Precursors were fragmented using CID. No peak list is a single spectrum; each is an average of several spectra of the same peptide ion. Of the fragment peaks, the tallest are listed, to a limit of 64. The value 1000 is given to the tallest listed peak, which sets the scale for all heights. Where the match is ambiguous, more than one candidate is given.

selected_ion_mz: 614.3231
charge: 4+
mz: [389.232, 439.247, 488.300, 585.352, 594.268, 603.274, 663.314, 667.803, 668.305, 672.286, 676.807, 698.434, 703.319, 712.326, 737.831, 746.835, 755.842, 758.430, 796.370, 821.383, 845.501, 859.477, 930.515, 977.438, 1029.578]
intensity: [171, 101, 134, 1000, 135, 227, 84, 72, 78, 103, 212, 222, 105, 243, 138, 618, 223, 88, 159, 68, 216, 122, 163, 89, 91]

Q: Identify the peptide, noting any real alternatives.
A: EYIEHPAHVEFASVFLPVLEK 99%

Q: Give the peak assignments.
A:
m/z 389.232: y3+
m/z 439.247: PVLE internal
m/z 488.300: y4+
m/z 585.352: y5+
m/z 594.268: b10-H2O++
m/z 603.274: b10++
m/z 667.803: b11-H2O++
m/z 668.305: b11-H2O++ isotope
m/z 672.286: b5+
m/z 676.807: b11++
m/z 698.434: y6+
m/z 703.319: b12-H2O++
m/z 712.326: b12++
m/z 746.835: b13-H2O++
m/z 755.842: b13++
m/z 796.370: b14-H2O++
m/z 845.501: y7+
m/z 977.438: b8+